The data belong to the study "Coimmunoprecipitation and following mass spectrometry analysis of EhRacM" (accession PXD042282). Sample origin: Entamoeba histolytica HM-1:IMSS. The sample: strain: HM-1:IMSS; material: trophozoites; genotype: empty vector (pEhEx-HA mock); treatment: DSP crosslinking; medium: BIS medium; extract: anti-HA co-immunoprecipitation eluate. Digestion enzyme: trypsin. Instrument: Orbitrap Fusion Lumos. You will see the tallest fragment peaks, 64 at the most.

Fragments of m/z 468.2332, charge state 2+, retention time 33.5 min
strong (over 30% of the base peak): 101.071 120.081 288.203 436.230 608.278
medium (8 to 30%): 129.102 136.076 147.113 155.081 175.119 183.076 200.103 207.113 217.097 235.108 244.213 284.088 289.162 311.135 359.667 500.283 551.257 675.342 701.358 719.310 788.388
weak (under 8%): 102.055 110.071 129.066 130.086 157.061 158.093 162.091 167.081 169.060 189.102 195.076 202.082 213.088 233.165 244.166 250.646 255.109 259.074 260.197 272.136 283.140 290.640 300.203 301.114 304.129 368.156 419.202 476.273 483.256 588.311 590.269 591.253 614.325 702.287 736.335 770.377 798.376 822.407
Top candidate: FSSNPDIR - near certain, 99%
PTMs: none
Formula: C40H62N12O14
Monoisotopic mass: 934.4508 Da
Error: +1.1 ppm
Bond coverage: 6 of 7
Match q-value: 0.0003
Protein match: Copine, putative (EHI_192760, C4M916)
Residues whose order the peaks leave open: P5-D6
Annotated peaks:
175.119 y1
288.203 y2
500.283 y4
250.646 y4 2+
614.325 y5
701.358 y6
788.388 y7
235.108 b2
158.093 y1-NH3
483.256 y4-NH3
770.377 y7-H2O
217.097 b2-H2O
304.129 b3-H2O
207.113 a2
120.081 Imm-F